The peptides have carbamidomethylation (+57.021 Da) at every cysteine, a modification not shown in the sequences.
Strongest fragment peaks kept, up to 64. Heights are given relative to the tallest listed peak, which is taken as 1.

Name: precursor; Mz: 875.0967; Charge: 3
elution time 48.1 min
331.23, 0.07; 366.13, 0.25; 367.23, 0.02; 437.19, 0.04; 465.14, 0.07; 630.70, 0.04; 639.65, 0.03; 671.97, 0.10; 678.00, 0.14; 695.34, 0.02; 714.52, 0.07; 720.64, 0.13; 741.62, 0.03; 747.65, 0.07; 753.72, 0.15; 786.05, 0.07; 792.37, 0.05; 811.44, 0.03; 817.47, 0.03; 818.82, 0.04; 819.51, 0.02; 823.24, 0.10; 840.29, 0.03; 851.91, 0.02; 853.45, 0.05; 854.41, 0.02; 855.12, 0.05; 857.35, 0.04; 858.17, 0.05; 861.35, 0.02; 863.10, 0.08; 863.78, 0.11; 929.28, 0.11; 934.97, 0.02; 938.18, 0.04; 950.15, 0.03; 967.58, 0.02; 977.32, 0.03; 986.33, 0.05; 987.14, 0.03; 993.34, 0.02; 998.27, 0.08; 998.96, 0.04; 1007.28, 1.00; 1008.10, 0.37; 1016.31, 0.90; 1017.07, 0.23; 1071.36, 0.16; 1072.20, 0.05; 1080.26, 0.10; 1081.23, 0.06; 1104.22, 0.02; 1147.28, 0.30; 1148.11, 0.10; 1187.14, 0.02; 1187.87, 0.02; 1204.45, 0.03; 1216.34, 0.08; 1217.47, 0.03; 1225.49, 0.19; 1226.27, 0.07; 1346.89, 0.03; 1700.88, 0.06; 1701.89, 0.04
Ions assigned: {"331.23": "y(2)+", "993.34": "y(8)+", "818.82": "y(13)++", "967.58": "y(16)++", "1016.31": "y(17)++", "678.00": "y(17)+++", "1080.26": "y(18)++", "720.64": "y(18)+++", "753.72": "y(19)+++", "366.13": "b(3)+", "465.14": "b(4)+", "1147.28": "b(20)++", "1225.49": "b(21)++", "1007.28": "y(17)-H2O++", "1216.34": "b(21)-H2O++", "437.19": "a(4)+", "1071.36": "b(10)-NH3+ or y(18)-H2O++", "367.23": "b(3)+ isotope"}
Peptide: SYDVKPPAETEEQREAYLADRR
Confidence: 0.99
PTMs: none | Formula: C112H175N33O40 | Mass error: +0.3 ppm | Backbone bonds with an ion: 8 of 21 | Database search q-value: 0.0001 | From protein: 2,3-bisphosphoglycerate-dependent phosphoglycerate mutase (gpmA, A6QJQ5) | Residues: 116-137

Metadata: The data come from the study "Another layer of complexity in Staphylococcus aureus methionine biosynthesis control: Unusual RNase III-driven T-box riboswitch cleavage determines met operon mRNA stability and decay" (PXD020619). Derived from Staphylococcus aureus subsp. aureus str. Newman. Experimental condition: strain: Newman; material: cells; medium: chemically defined medium without methionine; treatment: methionine addition after methionine deprivation; dose: 10 mM methionine; time: 240 min after methionine addition; method: Orbitrap Elite, label-free. The digest was prepared with trypsin. The experiment used CID for fragmentation. MS2 resolution: low (0.5 m/z tolerance).